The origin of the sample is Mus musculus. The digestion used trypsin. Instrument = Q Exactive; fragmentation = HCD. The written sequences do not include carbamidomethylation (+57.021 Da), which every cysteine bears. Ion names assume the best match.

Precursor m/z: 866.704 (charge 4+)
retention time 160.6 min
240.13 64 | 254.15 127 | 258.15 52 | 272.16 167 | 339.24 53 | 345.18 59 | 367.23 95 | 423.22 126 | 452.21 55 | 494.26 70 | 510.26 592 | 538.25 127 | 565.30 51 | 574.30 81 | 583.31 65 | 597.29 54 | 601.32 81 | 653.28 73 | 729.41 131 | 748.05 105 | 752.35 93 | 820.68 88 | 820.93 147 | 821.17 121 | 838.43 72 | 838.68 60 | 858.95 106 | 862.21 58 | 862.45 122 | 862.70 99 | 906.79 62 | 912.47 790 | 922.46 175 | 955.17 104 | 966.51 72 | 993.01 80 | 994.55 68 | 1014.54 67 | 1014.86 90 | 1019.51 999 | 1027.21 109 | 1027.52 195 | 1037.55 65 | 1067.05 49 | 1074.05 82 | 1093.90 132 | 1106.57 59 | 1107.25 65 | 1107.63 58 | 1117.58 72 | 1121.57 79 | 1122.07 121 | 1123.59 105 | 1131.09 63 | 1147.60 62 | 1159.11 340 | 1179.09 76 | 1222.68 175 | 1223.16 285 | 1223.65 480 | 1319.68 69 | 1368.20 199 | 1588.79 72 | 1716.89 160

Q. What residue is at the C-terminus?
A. Residue: lysine (K).

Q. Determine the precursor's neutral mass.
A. 3462.787 Da, from (m/z − 1.00728) × 4.

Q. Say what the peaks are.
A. 423.22 y3 +FEK, 538.25 y4 +D, 653.28 y5 +D, 752.35 y6 +V, 922.46 y8 +GL, 1019.51 y9 +P, 510.26 y9²⁺, 1147.60 y10 +K, 574.30 y10²⁺, 993.01 y17²⁺, 1121.57 y19²⁺ +WA, 748.05 y19³⁺, 1179.09 y20²⁺ +D, 1319.68 y23²⁺ +PAI, 1368.20 y24²⁺ +P, 912.47 y24³⁺, 955.17 y25³⁺ +K, 1093.90 y29³⁺, 820.68 y29⁴⁺, 1117.58 y30³⁺ +A, 838.43 y30⁴⁺, 272.16 b3 +LAS, 601.32 b6 +LSE, 729.41 b7 +K, 994.55 b10 +PPA, 1222.68 b12 +ID, 1074.05 b19²⁺, 1123.59 b20²⁺ +V, 1159.11 b21²⁺ +A, 1223.16 b22²⁺ +K, 1014.54 b28³⁺, 1106.57 b30³⁺ +FE, 258.15 y2-H2O, 565.30 y10-H2O²⁺, 254.15 b3-H2O, 367.23 b4-H2O, 583.31 b6-H2O, 862.21 precursor-H2O⁴⁺, 862.45 precursor-NH3⁴⁺, 345.18 SEK internal, 494.26 PPAID internal, 597.29 PGLVDD internal, 820.93 y29⁴⁺ M+1, 821.17 y29⁴⁺ M+2, 838.68 y30⁴⁺ M+1, 862.70 precursor-NH3⁴⁺ M+1, 1122.07 y19²⁺ M+1, 1223.65 b22²⁺ M+1

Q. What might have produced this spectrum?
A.
  LASLSEKPPAIDWAYYRANVAKPGLVDDFEK 0.99